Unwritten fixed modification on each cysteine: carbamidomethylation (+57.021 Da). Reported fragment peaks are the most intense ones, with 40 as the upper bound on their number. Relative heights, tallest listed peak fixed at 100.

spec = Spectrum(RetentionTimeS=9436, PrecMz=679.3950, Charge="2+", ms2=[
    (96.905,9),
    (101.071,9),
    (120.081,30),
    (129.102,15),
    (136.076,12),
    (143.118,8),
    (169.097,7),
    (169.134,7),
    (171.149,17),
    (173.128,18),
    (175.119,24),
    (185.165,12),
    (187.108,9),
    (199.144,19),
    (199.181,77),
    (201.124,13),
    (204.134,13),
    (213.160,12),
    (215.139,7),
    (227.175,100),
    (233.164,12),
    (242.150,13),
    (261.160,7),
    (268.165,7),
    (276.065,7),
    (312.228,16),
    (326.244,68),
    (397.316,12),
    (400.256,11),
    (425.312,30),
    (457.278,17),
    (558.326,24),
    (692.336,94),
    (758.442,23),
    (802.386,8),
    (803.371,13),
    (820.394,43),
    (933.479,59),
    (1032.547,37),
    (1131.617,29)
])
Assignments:
m/z 101.07: imm(Q)
m/z 120.08: imm(F)
m/z 171.15: int. VV-CO
m/z 175.12: y1
m/z 185.17: int. IV-CO
m/z 199.14: int. VV
m/z 199.18: a2
m/z 213.16: int. IV
m/z 227.18: b2
m/z 242.15: int. IQ
m/z 312.23: int. IVV
m/z 326.24: b3
m/z 397.32: a4
m/z 425.31: b4
m/z 692.34: y6
m/z 802.39: y7-H2O
m/z 803.37: y7-NH3
m/z 820.39: y7
m/z 933.48: y8
m/z 1032.55: y9
m/z 1131.62: y10
Potential peptides: {"LIVVIQPSFGER": "firm, 99%"}
Modifications: none; Calculated monoisotopic mass: 1356.7765 Da; Precursor error: -0.8 ppm; Cleavages seen: 6 of 11; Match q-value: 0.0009; Observed mass: 1356.775 Da

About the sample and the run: The analysed material came from Phormidium sp. OSCR. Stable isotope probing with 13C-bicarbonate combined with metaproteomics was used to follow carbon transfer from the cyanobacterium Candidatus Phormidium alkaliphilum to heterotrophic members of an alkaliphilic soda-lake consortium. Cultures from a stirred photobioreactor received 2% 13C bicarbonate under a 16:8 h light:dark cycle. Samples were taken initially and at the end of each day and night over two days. Conditions of this sample: material: cell pellet; treatment: 13C-bicarbonate (2% 13C); setting: stirred photobioreactor, 16:8 h light:dark. Digestion enzyme: trypsin. Data were collected with HCD fragmentation on Q Exactive.